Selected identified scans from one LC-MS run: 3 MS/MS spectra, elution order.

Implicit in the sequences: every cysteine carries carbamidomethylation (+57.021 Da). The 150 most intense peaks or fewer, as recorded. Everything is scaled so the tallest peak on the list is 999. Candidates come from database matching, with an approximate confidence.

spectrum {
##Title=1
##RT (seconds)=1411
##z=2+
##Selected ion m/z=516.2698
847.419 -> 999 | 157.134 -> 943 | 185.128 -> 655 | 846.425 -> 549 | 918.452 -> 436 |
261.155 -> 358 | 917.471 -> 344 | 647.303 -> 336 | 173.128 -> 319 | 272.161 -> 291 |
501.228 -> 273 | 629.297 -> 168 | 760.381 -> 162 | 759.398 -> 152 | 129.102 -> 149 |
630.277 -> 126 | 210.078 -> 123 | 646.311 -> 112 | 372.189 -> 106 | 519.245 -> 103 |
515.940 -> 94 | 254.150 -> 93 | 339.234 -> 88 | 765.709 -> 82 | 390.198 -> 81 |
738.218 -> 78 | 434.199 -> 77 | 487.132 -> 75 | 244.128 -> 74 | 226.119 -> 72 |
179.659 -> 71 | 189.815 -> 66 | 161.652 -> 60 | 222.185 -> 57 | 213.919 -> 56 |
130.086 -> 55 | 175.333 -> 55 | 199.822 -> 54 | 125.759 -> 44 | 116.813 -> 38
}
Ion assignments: 261.155 -> y2+ +NK, 390.198 -> y3+ +E, 519.245 -> y4+ +Q[Deamidated], 647.303 -> y5+ +Q, 760.381 -> y6+ +L, 847.419 -> y7+ +S, 918.452 -> y8+ +A, 185.128 -> b2+ +LA, 272.161 -> b3+ +S, 129.102 -> y1-H2O+, 130.086 -> y1-NH3+, 244.128 -> y2-NH3+, 372.189 -> y3-H2O+, 501.228 -> y4-H2O+, 629.297 -> y5-H2O+, 630.277 -> y5-NH3+, 254.150 -> b3-H2O+, 157.134 -> a2+
Assignment: LASLQQ[Deamidated]ENK (good)
Bond coverage: 7 of 8
Neutral mass: 1030.525 Da
Order taken from the database: N8-K9

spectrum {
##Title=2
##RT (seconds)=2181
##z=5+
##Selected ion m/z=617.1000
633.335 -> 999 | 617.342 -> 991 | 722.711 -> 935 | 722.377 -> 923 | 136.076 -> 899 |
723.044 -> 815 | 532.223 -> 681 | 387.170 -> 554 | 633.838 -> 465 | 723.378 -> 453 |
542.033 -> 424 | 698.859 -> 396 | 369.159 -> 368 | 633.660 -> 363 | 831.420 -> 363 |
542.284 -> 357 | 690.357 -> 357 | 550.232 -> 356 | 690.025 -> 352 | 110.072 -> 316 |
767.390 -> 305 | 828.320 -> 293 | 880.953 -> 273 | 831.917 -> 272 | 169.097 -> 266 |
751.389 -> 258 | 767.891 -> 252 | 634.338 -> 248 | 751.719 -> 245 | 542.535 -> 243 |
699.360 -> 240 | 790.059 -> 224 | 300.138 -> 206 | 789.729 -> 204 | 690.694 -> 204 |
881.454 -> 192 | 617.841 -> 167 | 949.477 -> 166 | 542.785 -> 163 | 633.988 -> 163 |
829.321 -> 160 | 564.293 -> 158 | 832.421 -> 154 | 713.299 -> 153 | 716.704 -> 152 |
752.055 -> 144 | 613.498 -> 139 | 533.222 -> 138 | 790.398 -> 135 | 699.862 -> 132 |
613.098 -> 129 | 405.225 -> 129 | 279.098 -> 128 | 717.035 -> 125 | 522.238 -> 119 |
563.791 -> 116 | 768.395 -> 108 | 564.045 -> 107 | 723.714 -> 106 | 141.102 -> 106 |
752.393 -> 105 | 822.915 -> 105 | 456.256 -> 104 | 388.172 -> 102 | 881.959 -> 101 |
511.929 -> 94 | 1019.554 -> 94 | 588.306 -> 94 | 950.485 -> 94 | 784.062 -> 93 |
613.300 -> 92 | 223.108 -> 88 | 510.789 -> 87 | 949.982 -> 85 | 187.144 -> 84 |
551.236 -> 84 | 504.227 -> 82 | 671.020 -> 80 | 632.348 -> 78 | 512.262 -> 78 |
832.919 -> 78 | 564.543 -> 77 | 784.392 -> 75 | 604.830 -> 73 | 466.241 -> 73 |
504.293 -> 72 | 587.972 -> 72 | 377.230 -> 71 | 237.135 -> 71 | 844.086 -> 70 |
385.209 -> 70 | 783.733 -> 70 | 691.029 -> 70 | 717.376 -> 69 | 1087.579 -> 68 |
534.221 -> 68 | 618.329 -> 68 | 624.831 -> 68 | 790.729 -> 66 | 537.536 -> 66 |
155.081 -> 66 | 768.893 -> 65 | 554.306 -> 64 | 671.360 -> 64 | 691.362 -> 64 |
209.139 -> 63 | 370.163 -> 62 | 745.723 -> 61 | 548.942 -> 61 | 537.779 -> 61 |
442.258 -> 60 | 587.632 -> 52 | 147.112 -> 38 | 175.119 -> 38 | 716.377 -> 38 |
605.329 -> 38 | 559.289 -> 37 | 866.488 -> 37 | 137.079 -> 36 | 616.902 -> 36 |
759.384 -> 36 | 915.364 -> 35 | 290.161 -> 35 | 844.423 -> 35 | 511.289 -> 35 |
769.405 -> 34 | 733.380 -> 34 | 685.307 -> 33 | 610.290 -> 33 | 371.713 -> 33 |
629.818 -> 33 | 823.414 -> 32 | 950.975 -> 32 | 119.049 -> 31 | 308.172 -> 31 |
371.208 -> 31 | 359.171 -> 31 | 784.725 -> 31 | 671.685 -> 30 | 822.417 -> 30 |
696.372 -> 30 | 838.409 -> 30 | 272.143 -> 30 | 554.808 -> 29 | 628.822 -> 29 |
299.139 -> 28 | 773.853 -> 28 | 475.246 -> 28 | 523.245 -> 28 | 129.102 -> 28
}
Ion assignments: 175.119 -> y1+ +R, 456.256 -> y4+ +PSP, 442.258 -> y8++, 510.789 -> y9++ +H, 554.306 -> y10++ +S, 604.830 -> y11++ +T, 633.335 -> y12++ +G, 698.859 -> y13++ +M, 466.241 -> y13+++, 767.390 -> y14++ +H, 511.929 -> y14+++, 831.420 -> y15++ +Q, 880.953 -> y16++ +V, 587.632 -> y16+++, 949.477 -> y17++ +H, 671.020 -> y18+++ +L, 690.025 -> y19+++ +G, 722.377 -> y20+++ +P, 751.389 -> y21+++ +S, 696.372 -> y6-NH3+, 866.488 -> y8-NH3+, 624.831 -> y12-NH3++, 822.417 -> y15-H2O++, 613.498 -> parent-H2O^5, 155.081 -> int. PG, 209.139 -> int. HV-CO, 237.135 -> int. HV, 308.172 -> int. GLH, 405.225 -> int. PGLH, 504.293 -> int. PGLHV, 632.348 -> int. PGLHVQ, 110.072 -> immonium H, 136.076 -> immonium Y, 137.079 -> immonium Y iso1, 511.289 -> y9++ iso1, 512.262 -> y14+++ iso1, 554.808 -> y10++ iso1, 587.972 -> y16+++ iso1, 588.306 -> y16+++ iso2, 605.329 -> y11++ iso1, 633.838 -> y12++ iso1, 634.338 -> y12++ iso2, 671.360 -> y18+++ iso1, 690.357 -> y19+++ iso1, 690.694 -> y19+++ iso2, 691.029 -> y19+++ iso3, 699.360 -> y13++ iso1, 699.862 -> y13++ iso2, 722.711 -> y20+++ iso1, 723.044 -> y20+++ iso2, 723.378 -> y20+++ iso3, 751.719 -> y21+++ iso1, 752.055 -> y21+++ iso2, 752.393 -> y21+++ iso3, 767.891 -> y14++ iso1, 768.395 -> y14++ iso2, 768.893 -> y14++ iso3, 831.917 -> y15++ iso1, 832.421 -> y15++ iso2, 832.919 -> y15++ iso3, 881.454 -> y16++ iso1, 881.959 -> y16++ iso2, 949.982 -> y17++ iso1, 950.485 -> y17++ iso2
Assignment: [Carbamyl]-AGMSYYNSPGLHVQHMGTSHGITRPSPR (good)
Bond coverage: 16 of 27
Neutral mass: 3080.464 Da
Order taken from the database: A1-N7, G21-R24, P25-P27

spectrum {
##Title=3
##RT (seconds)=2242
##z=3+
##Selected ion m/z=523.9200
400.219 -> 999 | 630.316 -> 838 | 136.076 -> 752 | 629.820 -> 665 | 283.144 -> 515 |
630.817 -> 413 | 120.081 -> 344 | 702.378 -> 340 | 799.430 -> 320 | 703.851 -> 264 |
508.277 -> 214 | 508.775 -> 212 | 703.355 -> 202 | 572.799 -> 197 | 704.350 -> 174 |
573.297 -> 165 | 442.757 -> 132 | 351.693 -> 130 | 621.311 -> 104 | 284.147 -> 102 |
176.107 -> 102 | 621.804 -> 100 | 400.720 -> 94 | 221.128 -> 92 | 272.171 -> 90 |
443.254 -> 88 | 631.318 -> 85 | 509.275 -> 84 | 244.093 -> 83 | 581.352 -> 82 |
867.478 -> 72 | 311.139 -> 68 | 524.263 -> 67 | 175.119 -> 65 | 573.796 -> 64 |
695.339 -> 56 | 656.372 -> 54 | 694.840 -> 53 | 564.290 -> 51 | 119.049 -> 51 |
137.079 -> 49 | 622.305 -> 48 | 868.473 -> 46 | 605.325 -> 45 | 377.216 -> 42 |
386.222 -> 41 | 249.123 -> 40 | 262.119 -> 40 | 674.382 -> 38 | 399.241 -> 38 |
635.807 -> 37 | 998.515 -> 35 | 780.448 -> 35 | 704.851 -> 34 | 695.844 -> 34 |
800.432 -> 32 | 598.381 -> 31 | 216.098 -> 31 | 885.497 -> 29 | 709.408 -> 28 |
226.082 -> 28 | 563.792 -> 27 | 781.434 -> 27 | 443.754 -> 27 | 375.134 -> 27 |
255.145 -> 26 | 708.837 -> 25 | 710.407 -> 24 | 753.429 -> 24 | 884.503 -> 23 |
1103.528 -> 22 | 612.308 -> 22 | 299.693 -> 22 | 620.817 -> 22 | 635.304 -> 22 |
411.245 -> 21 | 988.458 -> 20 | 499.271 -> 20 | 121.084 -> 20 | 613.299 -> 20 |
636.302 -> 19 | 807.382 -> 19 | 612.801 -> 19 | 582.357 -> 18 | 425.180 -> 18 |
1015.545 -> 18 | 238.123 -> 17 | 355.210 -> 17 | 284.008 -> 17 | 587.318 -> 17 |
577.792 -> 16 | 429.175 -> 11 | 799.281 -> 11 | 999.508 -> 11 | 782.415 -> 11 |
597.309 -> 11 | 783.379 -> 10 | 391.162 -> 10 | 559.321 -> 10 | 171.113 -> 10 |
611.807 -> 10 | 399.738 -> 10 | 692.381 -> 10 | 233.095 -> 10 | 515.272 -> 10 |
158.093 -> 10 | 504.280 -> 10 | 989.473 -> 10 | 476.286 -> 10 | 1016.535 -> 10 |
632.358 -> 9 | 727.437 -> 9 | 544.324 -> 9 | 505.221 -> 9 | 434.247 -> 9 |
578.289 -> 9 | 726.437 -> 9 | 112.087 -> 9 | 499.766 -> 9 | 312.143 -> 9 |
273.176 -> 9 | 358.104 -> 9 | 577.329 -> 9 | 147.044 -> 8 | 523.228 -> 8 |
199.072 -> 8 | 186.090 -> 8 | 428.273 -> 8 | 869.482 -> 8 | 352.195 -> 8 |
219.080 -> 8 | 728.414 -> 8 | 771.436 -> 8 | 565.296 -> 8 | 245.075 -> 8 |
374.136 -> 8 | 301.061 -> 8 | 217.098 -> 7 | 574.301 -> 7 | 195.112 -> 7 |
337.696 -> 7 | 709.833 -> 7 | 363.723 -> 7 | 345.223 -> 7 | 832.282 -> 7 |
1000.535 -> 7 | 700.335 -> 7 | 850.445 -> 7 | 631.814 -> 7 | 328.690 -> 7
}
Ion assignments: 175.119 -> y1+ +R, 272.171 -> y2+ +P, 428.273 -> y3+ +R, 598.381 -> y5+ +GL, 299.693 -> y5++, 726.437 -> y6+ +Q, 363.723 -> y6++, 399.241 -> y7++ +A, 884.503 -> y8+ +S, 442.757 -> y8++, 1015.545 -> y9+ +M, 508.277 -> y9++, 572.799 -> y10++ +E, 630.316 -> y11++ +N[Deamidated], 703.851 -> y12++ +F, 311.139 -> b2+ +YF, 158.093 -> y1-NH3+, 255.145 -> y2-NH3+, 411.245 -> y3-NH3+, 581.352 -> y5-NH3+, 709.408 -> y6-NH3+, 355.210 -> y6-NH3++, 780.448 -> y7-NH3+, 867.478 -> y8-NH3+, 434.247 -> y8-NH3++, 998.515 -> y9-NH3+, 499.271 -> y9-H2O++, 499.766 -> y9-NH3++, 563.792 -> y10-H2O++, 564.290 -> y10-NH3++, 621.311 -> y11-H2O++, 621.804 -> y11-NH3++, 694.840 -> y12-H2O++, 695.339 -> y12-NH3++, 283.144 -> a2+, 171.113 -> int. GL, 219.080 -> int. MS, 245.075 -> int. N[Deamidated]E, 112.087 -> immonium R-NH3, 120.081 -> immonium F, 136.076 -> immonium Y, 121.084 -> immonium F iso1, 137.079 -> immonium Y iso1, 273.176 -> y2+ iso1, 284.147 -> a2+ iso1, 312.143 -> b2+ iso1, 443.254 -> y8++ iso1, 443.754 -> y8++ iso2, 508.775 -> y9++ iso1, 509.275 -> y9++ iso2, 573.297 -> y10++ iso1, 573.796 -> y10++ iso2, 574.301 -> y10++ iso3, 582.357 -> y5-NH3+ iso1, 622.305 -> y11-NH3++ iso1, 630.817 -> y11++ iso1, 631.318 -> y11++ iso2, 695.844 -> y12-NH3++ iso1, 704.350 -> y12++ iso1, 704.851 -> y12++ iso2, 710.407 -> y6-NH3+ iso1, 868.473 -> y8-NH3+ iso1, 869.482 -> y8-NH3+ iso2
Assignment: YFN[Deamidated]EMSAQGLRPR (good); or YFNEMSAQGLRPR via the M+1 peak (speculative)
Either deamidation, or the instrument picked a heavier isotope.
Bond coverage: 11 of 12
Neutral mass: 1568.738 Da
Order taken from the database: G9-L10

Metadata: Species sampled: Homo sapiens. The protein sample was treated with trypsin for digestion. Precursors were fragmented using HCD.